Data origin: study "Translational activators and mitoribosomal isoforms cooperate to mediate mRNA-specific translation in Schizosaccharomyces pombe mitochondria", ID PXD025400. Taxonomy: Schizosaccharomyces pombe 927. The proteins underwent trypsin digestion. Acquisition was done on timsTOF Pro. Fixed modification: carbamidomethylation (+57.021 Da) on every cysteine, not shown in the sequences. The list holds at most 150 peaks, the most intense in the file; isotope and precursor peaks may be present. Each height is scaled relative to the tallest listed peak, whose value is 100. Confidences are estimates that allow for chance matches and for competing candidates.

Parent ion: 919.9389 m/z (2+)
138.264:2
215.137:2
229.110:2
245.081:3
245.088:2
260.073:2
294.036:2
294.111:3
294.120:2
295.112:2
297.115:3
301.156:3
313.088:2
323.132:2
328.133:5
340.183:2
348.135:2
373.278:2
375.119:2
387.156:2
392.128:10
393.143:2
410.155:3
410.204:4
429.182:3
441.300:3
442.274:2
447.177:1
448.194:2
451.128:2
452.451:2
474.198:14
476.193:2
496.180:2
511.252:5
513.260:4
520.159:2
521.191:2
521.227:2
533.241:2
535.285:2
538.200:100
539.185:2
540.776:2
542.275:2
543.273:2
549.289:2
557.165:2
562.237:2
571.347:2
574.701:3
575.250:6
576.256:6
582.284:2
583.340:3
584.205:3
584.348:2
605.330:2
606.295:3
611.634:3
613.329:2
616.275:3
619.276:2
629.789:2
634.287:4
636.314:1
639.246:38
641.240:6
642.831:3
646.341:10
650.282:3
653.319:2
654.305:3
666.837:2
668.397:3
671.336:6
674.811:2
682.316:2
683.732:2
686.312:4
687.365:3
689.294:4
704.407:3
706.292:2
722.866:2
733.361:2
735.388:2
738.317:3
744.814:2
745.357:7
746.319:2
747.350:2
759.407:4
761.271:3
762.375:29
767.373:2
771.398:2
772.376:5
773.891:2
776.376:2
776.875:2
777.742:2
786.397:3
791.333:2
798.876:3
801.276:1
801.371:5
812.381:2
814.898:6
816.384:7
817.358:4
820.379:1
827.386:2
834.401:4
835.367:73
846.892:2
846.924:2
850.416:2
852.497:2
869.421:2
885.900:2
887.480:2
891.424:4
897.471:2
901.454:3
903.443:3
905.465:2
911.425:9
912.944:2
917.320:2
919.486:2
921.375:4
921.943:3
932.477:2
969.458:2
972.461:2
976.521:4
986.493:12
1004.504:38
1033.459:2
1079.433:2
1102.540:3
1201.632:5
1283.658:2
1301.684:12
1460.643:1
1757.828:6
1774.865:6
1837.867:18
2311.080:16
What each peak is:
y2+	294.111
y4+	538.200
y5+	639.246
y6+	738.317
y7+	835.367
y14++	798.876
b5+	543.273
b6+	671.336
b7+	834.401
b8+	891.424
b9+	1004.504
b12+	1301.684
b15++	846.892
y4-CH4SO+	474.198
y5-CH4SO+	575.250
b6-H2O+	653.319
b6-NH3+	654.305
b7-H2O+	816.384
b9-H2O+	986.493
b10-H2O++	542.275
b12-H2O+	1283.658
b12-NH3++	642.831
a2+	215.137
precursor-NH3++	911.425
int PM[Oxidation]M[Oxidation]	392.128
Sequence: EIKGDQYGLPVTPM[Oxidation]M[Oxidation]Q
Confidence: almost certain, 99%
Mods: oxidation on M14 and oxidation on M15
Intensity explained: 49%
Protein: Protein transport protein sec61 subunit alpha (sec61, P79088)
Protein positions: 464-479
Organism: Schizosaccharomyces pombe